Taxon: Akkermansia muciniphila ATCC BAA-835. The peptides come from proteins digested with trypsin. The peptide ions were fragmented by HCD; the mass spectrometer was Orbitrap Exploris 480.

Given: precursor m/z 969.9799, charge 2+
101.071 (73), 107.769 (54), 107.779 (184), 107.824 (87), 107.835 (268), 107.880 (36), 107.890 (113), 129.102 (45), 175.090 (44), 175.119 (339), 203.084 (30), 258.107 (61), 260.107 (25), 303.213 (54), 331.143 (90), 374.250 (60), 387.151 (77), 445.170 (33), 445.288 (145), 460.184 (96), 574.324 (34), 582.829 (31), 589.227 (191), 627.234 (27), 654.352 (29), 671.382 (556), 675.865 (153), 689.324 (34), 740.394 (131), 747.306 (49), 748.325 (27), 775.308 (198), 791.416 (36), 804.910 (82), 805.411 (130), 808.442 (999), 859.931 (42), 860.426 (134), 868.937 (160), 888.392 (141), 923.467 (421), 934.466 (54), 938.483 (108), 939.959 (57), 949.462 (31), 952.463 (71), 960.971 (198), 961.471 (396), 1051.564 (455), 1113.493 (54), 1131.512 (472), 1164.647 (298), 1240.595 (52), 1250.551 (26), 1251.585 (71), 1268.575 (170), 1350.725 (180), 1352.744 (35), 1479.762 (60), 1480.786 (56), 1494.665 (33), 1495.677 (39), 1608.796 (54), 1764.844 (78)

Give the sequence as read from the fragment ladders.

The uncharged mass of the precursor at m/z 969.9799 (2+) is 1937.945 Da.

The y ladder begins at 19.018 (water plus a proton) and is read from the C-terminus:
y1 175.119: +156.101 = R
y2 303.213: +128.094 = K
y3 374.250: +71.037 = A
y4 445.288: +71.038 = A
y5 574.324: +129.036 = E
y6 671.382: +97.058 = P
y7 808.442: +137.060 = H
y8 923.467: +115.025 = D
y9 1051.564: +128.097 = K
y10 1164.647: +113.083 = L/I
y11 1350.725: +186.078 = W
y12 1479.762: +129.037 = E
y13 1608.796: +129.034 = E
What remains between the final y ion and the whole peptide (MH+)? 330.16 = an unread stretch

b series, N-terminal residue first, counted from a proton (1.007):
b2 203.084: +202.077 = perhaps A + M, or C + V, or D + S, or T + T (order unknown)
b3 331.143: +128.059 = Q
b4 460.184: +129.041 = E
b5 589.227: +129.043 = E
b6 775.308: +186.081 = W
b7 888.392: +113.084 = L/I
b9 1131.512: +243.120 = perhaps D + K, or G + W, or R + S (order unknown)
b10 1268.575: +137.063 = H
b12 1494.665: +226.090 = perhaps E + P (order unknown)
b? 1764.844: +270.179 = an unread stretch
Subtracting water and the last b ion from MH+: 156.10 = R

These singly charged ions give only part of the sequence: <gap 202.077>QEEWLKDHPEAAKR. L is written for L/I.

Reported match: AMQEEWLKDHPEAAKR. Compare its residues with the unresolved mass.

AM accounts for the 202.077 gap (calc. 202.078).
Whole peptide: calculated 1937.942 Da, measured 1937.945.

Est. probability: 0.99
Peaks accounted for: 175.12 -> y(1); 303.21 -> y(2); 374.25 -> y(3); 445.29 -> y(4); 574.32 -> y(5); 671.38 -> y(6); 808.44 -> y(7); 923.47 -> y(8); 1051.56 -> y(9); 1164.65 -> y(10); 582.83 -> y(10)^2; 1350.73 -> y(11); 675.87 -> y(11)^2; 1479.76 -> y(12); 740.39 -> y(12)^2; 1608.80 -> y(13); 804.91 -> y(13)^2; 868.94 -> y(14)^2; 934.47 -> y(15)^2; 203.08 -> b(2); 331.14 -> b(3); 460.18 -> b(4); 589.23 -> b(5); 775.31 -> b(6); 888.39 -> b(7); 1131.51 -> b(9); 1268.58 -> b(10); 1494.67 -> b(12); 1764.84 -> b(15); 654.35 -> y(6)-NH3; 791.42 -> y(7)-NH3; 859.93 -> y(14)-H2O^2; 860.43 -> y(14)-NH3^2; 1113.49 -> b(9)-H2O; 1250.55 -> b(10)-H2O; 175.09 -> a(2); 960.97 -> prec-H2O^2; 961.47 -> prec-NH3^2; 258.11 -> internal QE; 260.11 -> internal MQ; 387.15 -> internal QEE; 445.17 -> internal EEW; 101.07 -> immonium Q; 805.41 -> y(13)^2 M+1; 1495.68 -> b(12) M+1